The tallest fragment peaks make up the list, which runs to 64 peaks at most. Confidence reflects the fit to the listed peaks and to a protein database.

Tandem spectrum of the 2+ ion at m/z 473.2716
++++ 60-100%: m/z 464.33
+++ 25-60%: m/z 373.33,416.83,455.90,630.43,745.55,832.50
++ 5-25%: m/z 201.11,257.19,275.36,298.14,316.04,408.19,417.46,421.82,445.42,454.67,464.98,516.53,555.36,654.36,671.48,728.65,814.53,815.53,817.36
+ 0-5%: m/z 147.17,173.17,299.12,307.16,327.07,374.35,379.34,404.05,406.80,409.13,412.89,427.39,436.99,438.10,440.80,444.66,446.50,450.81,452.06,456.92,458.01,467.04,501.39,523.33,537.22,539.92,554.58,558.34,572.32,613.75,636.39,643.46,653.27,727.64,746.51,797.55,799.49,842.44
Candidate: LSDNAAVKK [confident]
Mods: none | Elemental formula: C40H72N12O14 | Error: -0.5 ppm | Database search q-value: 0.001 | From protein: Pyruvate:ferredoxin oxidoreductase (SAMN02745229_01393, A0A1M5XY24) | Order not shown by the fragments: none
Fragment matches: y1 at 147.17; a2 at 173.17; b2 at 201.11; y2 at 275.36; b3-H2O at 298.14; y6 2+ or b3 at 316.04; y7 2+ at 373.33; y8 2+ at 416.83; y4 at 445.42; y4 isotope at 446.50; precursor-H2O 2+ at 464.33; b5 at 501.39; y5 at 516.53; b6-NH3 at 555.36; b6 at 572.32; y6 at 630.43; b7-NH3 at 654.36; b7 at 671.48; y7 at 745.55; y7 isotope at 746.51; b8 at 799.49; y8-H2O at 814.53; y8-NH3 at 815.53; y8 at 832.50

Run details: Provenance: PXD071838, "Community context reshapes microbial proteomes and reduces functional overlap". The protease used was trypsin. The experiment used CID for fragmentation. Fragment masses are of low resolution, good to about 0.5 m/z.